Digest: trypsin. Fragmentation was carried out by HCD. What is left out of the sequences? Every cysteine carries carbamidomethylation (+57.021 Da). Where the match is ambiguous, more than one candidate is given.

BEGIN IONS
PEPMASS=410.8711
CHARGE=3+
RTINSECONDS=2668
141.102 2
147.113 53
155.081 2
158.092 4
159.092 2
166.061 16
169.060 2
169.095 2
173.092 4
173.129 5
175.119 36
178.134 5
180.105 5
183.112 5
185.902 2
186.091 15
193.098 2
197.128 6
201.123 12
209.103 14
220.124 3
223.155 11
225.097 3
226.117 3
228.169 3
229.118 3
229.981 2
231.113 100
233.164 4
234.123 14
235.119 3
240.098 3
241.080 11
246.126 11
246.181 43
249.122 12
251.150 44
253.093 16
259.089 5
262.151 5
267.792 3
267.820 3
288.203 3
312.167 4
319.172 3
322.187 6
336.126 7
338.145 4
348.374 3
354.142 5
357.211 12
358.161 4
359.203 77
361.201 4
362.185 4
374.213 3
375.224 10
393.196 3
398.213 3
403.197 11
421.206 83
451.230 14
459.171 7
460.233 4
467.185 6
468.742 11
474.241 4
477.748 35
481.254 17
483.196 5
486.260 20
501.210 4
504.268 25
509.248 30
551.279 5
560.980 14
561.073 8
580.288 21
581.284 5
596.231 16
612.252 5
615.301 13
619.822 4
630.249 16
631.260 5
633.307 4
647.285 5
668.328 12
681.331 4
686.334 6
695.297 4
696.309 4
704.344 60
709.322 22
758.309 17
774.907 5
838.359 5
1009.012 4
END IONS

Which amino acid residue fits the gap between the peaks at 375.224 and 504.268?
With a residue mass of 129.043, glutamate (E) matches the gap of 129.044.

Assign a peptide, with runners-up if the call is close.
  EFLHAQ(deam)EEVK (99%)

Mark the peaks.
y1+ 147.113, y2+ 246.181, y3+ 375.224, y4+ 504.268, y5+ 633.307, y6+ 704.344, y7++ 421.206, y8++ 477.748, y9++ 551.279, y2-H2O+ 228.169, y3-H2O+ 357.211, y4-H2O+ 486.260, y5-H2O+ 615.301, y6-H2O+ 686.334, y8-H2O++ 468.742, b4-H2O+ 509.248, b5-H2O+ 580.288, a2+ 249.122, int. LHA 322.187, int. HAQ(deam) 338.145, int. EEV 358.161, int. LHAQ(deam) 451.230, int. AQ(deam)EE 459.171, int. HAQ(deam)E 467.185

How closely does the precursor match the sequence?
The calculated m/z is 410.8715, so the error is -1.1 ppm.